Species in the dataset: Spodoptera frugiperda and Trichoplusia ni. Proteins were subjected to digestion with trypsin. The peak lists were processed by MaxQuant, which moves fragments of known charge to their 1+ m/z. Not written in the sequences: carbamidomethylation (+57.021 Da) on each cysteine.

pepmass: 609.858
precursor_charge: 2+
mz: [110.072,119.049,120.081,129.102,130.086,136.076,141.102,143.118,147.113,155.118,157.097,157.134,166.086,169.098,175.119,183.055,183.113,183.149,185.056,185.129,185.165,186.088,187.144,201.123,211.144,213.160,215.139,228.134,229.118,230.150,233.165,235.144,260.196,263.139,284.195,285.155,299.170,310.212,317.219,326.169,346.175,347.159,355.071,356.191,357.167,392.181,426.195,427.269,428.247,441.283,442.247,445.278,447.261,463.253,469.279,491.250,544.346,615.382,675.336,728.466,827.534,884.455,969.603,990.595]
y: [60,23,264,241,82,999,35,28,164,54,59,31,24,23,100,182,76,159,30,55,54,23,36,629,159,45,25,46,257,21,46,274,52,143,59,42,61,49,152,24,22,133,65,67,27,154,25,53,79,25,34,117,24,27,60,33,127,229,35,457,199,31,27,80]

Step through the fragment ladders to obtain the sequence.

With m/z 609.858 and charge 2+, the precursor has a neutral mass of 1217.701 Da.

y ladder, read from the C-terminal end, beginning with water plus a proton (19.018):
y1 147.113: +128.095 = K
y2 260.196: +113.083 = L/I
y3 317.219: +57.023 = G
y4 445.278: +128.059 = Q
y5 544.346: +99.068 = V
y6 615.382: +71.036 = A
y7 728.466: +113.084 = L/I
y8 827.534: +99.068 = V
y9 990.595: +163.061 = Y
From the final y ion to the whole peptide (MH+): 228.11 = perhaps D + L/I, or E + V (order unknown)

b ladder from the N-terminus, baseline proton = 1.007:
b2 229.118: +228.111 = perhaps D + L/I, or E + V, or M + P (order unknown)
b3 392.181: +163.063 = Y
b4 491.250: +99.069 = V

What the steps support is [gap 228.111]YVLAVQGLK; they leave the rest open. Mass does not tell L from I, so L stands for either.

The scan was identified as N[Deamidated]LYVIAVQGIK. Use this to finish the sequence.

228.111 = N[Deamidated]L (calculated 228.111)
Total: 1217.702 Da calculated, 1217.701 Da from the precursor.

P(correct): 98%
Fragment annotation:
129.102,y1-H2O
130.086,y1-NH3
136.076,imm Y
147.113,y1
157.134,internal IA-CO
185.129,internal IA
185.165,internal VI-CO
186.088,internal QG
201.123,a2
213.160,internal VI
228.134,internal VQ
229.118,b2
235.144,internal YV-CO
260.196,y2
263.139,internal YV
284.195,internal VIA
285.155,internal VQG
299.170,internal AVQ
317.219,y3
356.191,internal AVQG
392.181,b3
427.269,y4-H2O
428.247,y4-NH3
445.278,y4
447.261,internal YVIA
463.253,a4
491.250,b4
544.346,y5
615.382,y6
728.466,y7
827.534,y8
990.595,y9